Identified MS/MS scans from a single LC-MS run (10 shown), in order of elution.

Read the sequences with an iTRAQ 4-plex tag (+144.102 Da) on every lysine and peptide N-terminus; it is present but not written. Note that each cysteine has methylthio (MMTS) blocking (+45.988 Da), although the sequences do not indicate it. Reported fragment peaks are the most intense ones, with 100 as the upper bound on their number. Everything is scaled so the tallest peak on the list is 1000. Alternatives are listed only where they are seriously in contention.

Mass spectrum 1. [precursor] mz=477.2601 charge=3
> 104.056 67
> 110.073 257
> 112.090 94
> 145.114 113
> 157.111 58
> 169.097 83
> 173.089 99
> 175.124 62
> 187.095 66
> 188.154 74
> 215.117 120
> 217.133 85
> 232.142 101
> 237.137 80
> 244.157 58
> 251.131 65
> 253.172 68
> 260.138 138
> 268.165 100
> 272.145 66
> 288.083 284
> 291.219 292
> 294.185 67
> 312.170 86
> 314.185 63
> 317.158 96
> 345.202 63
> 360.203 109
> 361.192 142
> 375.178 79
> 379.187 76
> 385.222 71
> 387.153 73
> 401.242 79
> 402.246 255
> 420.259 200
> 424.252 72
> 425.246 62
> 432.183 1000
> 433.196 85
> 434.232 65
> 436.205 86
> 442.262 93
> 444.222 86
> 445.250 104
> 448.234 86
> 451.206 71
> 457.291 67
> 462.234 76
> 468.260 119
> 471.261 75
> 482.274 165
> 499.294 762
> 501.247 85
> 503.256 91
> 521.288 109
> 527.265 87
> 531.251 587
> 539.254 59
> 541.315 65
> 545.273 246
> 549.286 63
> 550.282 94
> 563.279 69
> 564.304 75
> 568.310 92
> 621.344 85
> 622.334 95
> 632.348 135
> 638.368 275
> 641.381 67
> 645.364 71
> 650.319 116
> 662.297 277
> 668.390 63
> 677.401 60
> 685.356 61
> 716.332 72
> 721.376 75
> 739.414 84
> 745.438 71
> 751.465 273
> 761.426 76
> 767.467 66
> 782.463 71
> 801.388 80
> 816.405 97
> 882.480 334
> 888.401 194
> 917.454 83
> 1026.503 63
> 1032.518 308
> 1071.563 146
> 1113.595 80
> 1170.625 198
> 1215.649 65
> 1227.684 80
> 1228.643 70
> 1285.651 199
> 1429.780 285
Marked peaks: 215.12 = y2-NH3, 232.14 = y2, 260.14 = b1, 268.17 = PAV internal, 314.19 = y3-NH3, 317.16 = b2, 385.22 = y4-NH3, 402.25 = y4, 432.18 = b3, 471.26 = prec-H2O³⁺, 482.27 = y5-NH3, 499.29 = y5, 503.26 = a4, 531.25 = b4, 550.28 = b9²⁺, 638.37 = y6-NH3, 662.30 = b5, 751.47 = y7-NH3, 882.48 = y8-NH3, 1170.63 = y11
Interpretation: DGDVMIRPAVRG (confident, 99%)

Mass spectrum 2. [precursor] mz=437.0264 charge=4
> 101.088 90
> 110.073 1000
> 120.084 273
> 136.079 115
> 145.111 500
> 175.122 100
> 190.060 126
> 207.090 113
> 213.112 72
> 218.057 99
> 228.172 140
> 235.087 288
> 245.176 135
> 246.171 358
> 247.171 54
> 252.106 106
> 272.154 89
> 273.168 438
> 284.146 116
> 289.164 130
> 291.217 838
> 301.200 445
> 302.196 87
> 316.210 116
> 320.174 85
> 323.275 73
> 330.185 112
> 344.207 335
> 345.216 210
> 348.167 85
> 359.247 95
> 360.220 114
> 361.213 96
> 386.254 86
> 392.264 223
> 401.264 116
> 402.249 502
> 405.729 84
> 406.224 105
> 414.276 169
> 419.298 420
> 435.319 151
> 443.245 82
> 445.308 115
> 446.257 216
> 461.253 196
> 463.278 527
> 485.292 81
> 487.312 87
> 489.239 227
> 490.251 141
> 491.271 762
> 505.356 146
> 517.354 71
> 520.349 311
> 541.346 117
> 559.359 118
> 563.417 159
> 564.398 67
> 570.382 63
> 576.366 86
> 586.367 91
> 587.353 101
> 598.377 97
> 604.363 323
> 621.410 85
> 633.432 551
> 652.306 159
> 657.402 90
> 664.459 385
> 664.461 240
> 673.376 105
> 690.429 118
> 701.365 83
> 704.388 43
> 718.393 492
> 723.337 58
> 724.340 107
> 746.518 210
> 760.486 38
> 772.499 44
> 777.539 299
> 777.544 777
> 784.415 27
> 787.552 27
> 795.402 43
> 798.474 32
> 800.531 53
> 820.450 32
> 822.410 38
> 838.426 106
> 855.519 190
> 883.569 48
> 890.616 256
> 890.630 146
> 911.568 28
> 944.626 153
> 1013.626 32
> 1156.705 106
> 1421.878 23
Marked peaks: 110.07 = H immonium, 145.11 = cleaved tag, 245.18 = a1, 273.17 = b1, 291.22 = y1, 316.21 = a2, 344.21 = b2, 463.28 = a3, 491.27 = b3, 563.42 = y2, 576.37 = a4, 604.36 = b4, 664.46 = y3, 701.37 = b5-NH3, 718.39 = b5, 777.54 = y4, 838.43 = b6-NH3, 890.63 = y5
Interpretation: QAFLNHILTKK (confident, 99%)

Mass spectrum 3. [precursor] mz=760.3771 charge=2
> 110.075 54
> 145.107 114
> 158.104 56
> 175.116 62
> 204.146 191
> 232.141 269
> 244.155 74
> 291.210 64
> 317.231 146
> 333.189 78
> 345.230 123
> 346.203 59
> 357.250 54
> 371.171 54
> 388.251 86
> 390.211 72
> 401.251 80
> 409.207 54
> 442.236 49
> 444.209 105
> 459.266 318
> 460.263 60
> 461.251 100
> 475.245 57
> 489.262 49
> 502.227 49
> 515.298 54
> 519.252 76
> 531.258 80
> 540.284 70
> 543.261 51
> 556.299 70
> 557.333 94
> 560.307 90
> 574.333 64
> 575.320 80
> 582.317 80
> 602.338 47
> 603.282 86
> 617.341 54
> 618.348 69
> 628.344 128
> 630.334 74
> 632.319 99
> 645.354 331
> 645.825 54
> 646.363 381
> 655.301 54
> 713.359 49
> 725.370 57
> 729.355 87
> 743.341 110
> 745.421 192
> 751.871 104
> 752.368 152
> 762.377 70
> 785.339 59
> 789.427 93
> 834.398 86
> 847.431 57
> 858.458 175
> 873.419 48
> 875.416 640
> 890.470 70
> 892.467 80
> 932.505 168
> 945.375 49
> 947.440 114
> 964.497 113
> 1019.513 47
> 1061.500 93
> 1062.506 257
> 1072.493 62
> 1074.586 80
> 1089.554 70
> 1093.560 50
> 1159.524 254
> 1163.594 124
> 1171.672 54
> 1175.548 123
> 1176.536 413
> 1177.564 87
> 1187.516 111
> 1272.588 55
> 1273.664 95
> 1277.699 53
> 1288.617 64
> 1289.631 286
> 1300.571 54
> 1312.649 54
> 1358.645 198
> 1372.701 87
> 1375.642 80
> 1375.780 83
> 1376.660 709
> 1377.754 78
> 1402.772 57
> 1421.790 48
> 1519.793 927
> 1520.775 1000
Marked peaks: 175.12 = y1, 204.15 = a1, 232.14 = b1, 317.23 = a2, 333.19 = y3, 345.23 = b2, 442.24 = b3-NH3, 459.27 = b3, 461.25 = y4, 531.26 = y9²⁺, 574.33 = y5, 628.34 = y6-NH3, 645.35 = b4, 743.34 = b5-NH3, 751.87 = prec-NH3²⁺, 752.37 = prec-NH3²⁺ M+1, 875.42 = b6, 1061.50 = y9, 1175.55 = y10, 1288.62 = y11
Interpretation: SINWDDALQGTR (confident, 99%)

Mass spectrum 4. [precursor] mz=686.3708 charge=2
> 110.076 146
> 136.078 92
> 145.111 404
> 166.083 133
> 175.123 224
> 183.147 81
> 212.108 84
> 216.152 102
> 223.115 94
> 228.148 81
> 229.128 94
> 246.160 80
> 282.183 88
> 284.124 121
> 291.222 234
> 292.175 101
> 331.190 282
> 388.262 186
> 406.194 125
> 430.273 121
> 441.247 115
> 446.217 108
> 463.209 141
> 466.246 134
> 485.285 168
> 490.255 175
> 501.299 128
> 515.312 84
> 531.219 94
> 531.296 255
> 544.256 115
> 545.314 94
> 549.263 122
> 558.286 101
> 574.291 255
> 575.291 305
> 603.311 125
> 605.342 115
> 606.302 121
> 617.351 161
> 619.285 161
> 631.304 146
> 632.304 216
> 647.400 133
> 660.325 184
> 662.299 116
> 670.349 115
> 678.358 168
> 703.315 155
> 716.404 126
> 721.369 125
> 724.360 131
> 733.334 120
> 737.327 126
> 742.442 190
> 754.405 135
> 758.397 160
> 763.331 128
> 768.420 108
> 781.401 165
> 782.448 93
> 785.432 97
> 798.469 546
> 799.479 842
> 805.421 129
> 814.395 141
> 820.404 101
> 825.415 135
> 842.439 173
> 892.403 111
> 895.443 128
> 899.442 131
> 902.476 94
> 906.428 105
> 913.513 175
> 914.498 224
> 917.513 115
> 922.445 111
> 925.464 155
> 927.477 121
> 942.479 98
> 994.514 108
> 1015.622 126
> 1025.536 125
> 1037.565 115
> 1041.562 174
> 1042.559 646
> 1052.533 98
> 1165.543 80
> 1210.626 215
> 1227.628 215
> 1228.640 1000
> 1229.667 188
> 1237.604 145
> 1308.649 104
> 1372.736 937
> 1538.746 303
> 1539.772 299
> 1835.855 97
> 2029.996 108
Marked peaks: 145.11 = cleaved tag, 228.15 = y2-H2O, 229.13 = y2-NH3, 246.16 = y2, 331.19 = b1, 430.27 = y4, 631.30 = b4, 798.47 = y8, 913.51 = y9, 925.46 = b7-NH3, 942.48 = b7, 1037.57 = b8-H2O, 1041.56 = y10
Interpretation: WQDGPLTLAAR (probable, 90%)

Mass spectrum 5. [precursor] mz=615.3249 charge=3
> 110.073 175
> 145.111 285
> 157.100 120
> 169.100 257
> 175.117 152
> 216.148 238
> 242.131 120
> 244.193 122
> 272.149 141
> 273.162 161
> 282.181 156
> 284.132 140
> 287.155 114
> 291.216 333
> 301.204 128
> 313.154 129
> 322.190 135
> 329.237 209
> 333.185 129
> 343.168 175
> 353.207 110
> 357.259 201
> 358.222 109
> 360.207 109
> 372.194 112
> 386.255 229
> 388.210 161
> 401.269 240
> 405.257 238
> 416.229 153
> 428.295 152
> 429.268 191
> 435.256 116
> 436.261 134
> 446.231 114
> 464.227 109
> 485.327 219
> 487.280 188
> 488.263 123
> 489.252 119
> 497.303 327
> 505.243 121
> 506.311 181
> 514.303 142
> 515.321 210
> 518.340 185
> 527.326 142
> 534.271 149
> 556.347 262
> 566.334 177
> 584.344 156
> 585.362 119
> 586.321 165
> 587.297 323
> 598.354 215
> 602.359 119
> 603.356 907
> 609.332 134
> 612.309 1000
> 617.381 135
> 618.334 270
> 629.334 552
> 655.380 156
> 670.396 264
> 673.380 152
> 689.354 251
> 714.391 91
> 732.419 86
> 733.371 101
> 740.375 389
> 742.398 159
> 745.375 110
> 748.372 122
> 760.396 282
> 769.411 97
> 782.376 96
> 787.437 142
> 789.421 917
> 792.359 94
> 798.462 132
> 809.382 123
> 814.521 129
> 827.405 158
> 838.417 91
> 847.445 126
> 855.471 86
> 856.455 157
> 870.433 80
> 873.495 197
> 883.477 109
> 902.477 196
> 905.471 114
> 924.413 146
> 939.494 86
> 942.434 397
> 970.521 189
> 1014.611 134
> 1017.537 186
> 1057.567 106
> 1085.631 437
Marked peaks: 175.12 = y1, 333.19 = y3, 357.26 = b2, 428.30 = b3, 515.32 = b4, 584.34 = b5-H2O, 602.36 = b5, 609.33 = prec-H2O³⁺, 655.38 = b6-H2O, 689.35 = y7, 760.40 = y8, 787.44 = b7, 855.47 = y9-H2O, 856.46 = b8-H2O, 970.52 = y10, 1057.57 = y11
Interpretation: VLASSANSPLAAIGDSAR (confident, 99%)

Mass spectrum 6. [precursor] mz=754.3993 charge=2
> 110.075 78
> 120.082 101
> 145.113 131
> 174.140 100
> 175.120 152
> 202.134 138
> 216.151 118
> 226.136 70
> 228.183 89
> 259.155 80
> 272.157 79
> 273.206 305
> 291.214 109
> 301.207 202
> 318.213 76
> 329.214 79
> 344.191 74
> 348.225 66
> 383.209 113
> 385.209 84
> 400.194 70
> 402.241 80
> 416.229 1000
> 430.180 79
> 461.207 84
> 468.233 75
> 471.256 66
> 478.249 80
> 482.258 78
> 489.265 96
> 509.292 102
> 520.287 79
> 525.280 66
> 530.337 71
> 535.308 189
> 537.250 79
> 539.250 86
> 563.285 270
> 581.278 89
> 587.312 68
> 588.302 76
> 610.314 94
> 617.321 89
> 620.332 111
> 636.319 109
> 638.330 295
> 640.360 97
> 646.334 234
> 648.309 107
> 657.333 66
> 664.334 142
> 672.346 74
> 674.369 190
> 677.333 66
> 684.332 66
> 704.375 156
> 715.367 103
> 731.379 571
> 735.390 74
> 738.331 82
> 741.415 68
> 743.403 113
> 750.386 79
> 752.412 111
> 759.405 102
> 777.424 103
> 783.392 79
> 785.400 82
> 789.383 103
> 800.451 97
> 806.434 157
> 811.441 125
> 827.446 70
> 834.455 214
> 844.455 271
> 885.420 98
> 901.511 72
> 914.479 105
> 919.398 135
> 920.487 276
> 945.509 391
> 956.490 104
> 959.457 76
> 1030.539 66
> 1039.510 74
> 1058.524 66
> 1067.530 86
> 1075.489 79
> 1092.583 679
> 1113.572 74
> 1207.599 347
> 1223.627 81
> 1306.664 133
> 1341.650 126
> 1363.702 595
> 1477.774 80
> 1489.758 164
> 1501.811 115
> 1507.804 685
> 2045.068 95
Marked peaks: 120.08 = F immonium, 175.12 = y1, 202.13 = b1, 272.16 = TLG internal, 273.21 = a2, 416.23 = b3, 478.25 = y4, 563.29 = b4, 646.33 = b5-H2O, 657.33 = y6-NH3, 664.33 = b5, 674.37 = y6, 731.38 = y7, 759.41 = b6-H2O, 777.42 = b6, 827.45 = y8-NH3, 834.46 = b7, 844.46 = y8, 945.51 = y9, 1092.58 = y10, 1207.60 = y11, 1306.66 = y12, 1507.80 = prec
Interpretation: GVDFTLGPVMATR (confident, 99%)

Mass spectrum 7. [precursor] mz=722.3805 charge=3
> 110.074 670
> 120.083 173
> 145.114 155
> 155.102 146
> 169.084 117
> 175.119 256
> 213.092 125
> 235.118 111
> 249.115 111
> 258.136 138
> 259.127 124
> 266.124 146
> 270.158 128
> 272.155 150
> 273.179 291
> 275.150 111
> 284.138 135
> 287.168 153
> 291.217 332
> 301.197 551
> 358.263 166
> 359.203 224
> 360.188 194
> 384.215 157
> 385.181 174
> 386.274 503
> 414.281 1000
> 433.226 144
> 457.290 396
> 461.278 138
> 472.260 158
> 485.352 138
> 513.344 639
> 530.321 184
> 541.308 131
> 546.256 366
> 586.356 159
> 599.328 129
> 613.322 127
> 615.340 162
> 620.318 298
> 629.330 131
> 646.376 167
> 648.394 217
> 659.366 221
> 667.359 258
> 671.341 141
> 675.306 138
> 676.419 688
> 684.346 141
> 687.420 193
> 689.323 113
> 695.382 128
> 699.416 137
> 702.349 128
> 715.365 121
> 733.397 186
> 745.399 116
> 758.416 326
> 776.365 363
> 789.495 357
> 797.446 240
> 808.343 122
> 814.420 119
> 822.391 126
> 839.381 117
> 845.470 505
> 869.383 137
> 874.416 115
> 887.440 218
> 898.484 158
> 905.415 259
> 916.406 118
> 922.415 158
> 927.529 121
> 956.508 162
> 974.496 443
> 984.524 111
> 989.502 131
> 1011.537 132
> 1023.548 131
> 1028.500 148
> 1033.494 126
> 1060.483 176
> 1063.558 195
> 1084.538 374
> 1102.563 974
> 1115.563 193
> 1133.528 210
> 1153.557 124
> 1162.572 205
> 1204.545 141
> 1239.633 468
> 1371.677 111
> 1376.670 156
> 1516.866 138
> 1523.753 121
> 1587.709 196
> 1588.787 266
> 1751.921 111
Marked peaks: 110.07 = H immonium, 175.12 = y1, 301.20 = b2, 414.28 = b3, 485.35 = a4, 513.34 = b4, 530.32 = y4, 620.32 = y10²⁺, 659.37 = y5, 676.42 = b5, 695.38 = b11-H2O²⁺, 745.40 = y12²⁺, 789.50 = b6, 845.47 = y7, 956.51 = y8-H2O, 974.50 = y8, 1084.54 = y9-H2O, 1102.56 = y9, 1239.63 = y10, 1376.67 = y11, 1751.92 = y14
Interpretation: GVLVYLHHQESVEELLR (probable, 90%)

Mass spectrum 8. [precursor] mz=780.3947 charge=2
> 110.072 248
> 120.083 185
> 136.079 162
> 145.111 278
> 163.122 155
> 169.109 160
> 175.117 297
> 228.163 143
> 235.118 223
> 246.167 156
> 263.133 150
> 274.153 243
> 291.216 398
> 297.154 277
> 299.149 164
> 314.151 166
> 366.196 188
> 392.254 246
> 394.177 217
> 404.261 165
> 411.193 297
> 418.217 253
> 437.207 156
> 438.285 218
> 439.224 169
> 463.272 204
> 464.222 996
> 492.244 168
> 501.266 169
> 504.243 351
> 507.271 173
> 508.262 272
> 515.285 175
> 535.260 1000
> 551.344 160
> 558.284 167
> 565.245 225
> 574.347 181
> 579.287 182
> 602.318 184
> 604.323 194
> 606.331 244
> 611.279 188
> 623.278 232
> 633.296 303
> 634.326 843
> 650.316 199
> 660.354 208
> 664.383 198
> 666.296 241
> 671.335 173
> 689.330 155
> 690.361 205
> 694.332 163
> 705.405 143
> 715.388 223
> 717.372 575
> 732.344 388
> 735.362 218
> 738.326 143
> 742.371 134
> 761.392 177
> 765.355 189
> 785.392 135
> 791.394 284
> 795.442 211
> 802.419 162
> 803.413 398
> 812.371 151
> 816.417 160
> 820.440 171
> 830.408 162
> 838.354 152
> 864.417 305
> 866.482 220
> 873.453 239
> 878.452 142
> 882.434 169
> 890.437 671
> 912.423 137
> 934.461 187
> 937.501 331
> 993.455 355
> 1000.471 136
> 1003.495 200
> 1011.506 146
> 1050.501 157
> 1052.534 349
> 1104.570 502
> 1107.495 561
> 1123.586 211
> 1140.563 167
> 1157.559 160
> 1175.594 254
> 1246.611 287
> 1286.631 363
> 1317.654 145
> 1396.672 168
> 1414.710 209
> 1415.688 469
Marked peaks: 120.08 = F immonium, 175.12 = y1, 274.15 = b1, 437.21 = b2, 508.26 = b3, 623.28 = b4, 765.36 = b6, 795.44 = y7, 866.48 = y8, 912.42 = b7, 1052.53 = y10, 1123.59 = y11, 1286.63 = y12
Interpretation: EYADAAFALFAAR (probable, 90%)

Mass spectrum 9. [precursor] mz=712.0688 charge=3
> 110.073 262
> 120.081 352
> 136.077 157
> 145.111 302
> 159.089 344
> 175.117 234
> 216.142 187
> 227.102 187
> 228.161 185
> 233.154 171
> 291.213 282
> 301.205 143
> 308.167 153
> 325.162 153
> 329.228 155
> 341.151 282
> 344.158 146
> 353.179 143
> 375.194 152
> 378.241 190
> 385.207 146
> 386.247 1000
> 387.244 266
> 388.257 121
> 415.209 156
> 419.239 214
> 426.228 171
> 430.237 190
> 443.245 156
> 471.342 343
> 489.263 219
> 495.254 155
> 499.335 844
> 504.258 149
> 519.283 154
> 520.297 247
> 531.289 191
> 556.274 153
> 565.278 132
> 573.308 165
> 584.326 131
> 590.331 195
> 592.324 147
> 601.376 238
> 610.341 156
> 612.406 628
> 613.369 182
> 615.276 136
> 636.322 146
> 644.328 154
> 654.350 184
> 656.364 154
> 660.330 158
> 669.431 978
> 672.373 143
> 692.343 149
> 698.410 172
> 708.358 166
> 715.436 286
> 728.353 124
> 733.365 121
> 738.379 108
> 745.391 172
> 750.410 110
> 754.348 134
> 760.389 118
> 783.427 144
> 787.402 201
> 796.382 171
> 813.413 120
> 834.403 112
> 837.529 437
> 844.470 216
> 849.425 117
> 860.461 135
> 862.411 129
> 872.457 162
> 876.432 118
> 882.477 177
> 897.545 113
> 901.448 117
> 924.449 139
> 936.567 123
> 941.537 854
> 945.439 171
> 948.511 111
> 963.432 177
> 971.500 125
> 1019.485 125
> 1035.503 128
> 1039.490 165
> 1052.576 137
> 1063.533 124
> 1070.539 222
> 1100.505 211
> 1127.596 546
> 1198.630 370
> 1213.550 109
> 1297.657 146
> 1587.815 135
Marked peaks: 175.12 = y1, 216.14 = b1, 301.21 = y5²⁺, 329.23 = b2, 386.25 = b3, 499.34 = b4, 612.41 = b5, 669.43 = b6, 698.41 = y6-NH3, 715.44 = y6, 837.53 = b8, 844.47 = y7, 941.54 = y8, 1052.58 = y9-H2O, 1127.60 = y10, 1198.63 = y11
Interpretation: ALGILGPAVAGEPENLTVLR (confident, 99%)

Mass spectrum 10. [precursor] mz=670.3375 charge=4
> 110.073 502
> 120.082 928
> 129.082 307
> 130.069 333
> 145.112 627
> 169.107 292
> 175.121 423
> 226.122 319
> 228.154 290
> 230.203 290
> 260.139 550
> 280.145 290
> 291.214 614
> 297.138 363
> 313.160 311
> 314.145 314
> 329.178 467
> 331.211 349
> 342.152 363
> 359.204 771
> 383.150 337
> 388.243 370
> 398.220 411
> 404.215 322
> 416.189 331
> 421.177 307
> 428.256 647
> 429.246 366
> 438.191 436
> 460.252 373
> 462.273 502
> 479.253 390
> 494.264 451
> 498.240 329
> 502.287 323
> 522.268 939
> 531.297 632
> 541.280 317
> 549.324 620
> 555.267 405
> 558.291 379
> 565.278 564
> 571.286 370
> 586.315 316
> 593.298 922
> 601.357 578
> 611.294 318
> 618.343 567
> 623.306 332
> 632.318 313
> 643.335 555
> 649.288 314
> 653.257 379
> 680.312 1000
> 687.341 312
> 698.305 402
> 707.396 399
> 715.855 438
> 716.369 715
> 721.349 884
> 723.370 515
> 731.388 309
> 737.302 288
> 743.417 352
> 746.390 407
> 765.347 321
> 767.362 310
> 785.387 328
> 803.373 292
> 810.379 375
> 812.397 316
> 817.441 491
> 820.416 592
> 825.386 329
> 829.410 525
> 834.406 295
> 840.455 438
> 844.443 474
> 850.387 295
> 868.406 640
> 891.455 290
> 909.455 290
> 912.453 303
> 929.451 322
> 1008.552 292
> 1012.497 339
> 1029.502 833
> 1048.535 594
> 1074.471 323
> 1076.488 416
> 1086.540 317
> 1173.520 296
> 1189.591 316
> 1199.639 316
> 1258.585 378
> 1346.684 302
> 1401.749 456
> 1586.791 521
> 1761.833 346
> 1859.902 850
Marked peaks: 120.08 = F immonium, 175.12 = y1, 260.14 = b1, 331.21 = y3, 359.20 = b2, 428.26 = y4, 494.26 = a3, 522.27 = b3, 593.30 = b4, 817.44 = y14²⁺, 820.42 = b6, 844.44 = y15-NH3²⁺, 1401.75 = b12
Interpretation: DVYAQVPGAAEREAFFLLEPVGR (probable, 90%)

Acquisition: Organism: Acidithiobacillus ferrooxidans ATCC 53993. The study asks how the biomining acidophile Acidithiobacillus ferrooxidans ATCC 53993 copes with high cadmium concentrations. Cells grown without cadmium, cells adapted to 100 mM CdSO4 and cells given a 60 min shock in 75 mM CdSO4 were compared by iTRAQ 4-plex quantitative proteomics. The three labelled samples were pooled into one mix, which was injected three times as technical replicates. The sample: strain: ATCC 53993; material: cells; itraq mix: control (114), adapted to 100 mM CdSO4 (115), 60 min shock in 75 mM CdSO4 (116). Cleaved with trypsin. Data were collected on TripleTOF 5600.